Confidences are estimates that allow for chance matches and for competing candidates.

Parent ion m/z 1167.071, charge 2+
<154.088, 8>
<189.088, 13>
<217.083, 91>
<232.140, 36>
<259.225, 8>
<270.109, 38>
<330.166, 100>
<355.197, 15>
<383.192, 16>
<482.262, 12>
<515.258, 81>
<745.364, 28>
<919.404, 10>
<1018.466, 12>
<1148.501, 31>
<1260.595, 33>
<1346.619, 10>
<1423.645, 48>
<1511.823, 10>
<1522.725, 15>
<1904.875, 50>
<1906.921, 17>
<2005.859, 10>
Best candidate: SELVPGDIVYIETGDMVPADGR, 90%
Modified residues: none
Monoisotopic mass: 2332.1257 Da
Cleavages seen: 9 of 21
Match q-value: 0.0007
Protein's organism: Clostridioides difficile
Neutral mass: 2332.127 Da
Explained peaks:
189.09 a2
217.08 b2
232.14 y2
270.11 internal PGD
330.17 b3
383.19 internal PGDI
482.26 internal PGDIV
515.26 y5
745.36 y7
1018.47 y10
1260.60 y12
1423.65 y13
1522.73 y14

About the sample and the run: In terms of species, the sample is from Clostridioides difficile 630. Sonication lysis, membrane enrichment by ultracentrifugation with high-salt/carbonate washes, cytosolic supernatant; SDS-PAGE, lanes cut into slices, in-gel trypsin digestion; nanoLC C18 80 min gradient; cytosol on LTQ Orbitrap XL top5, membrane on Q Exactive top10. Enzyme used for proteolysis: trypsin. Fragmented by HCD.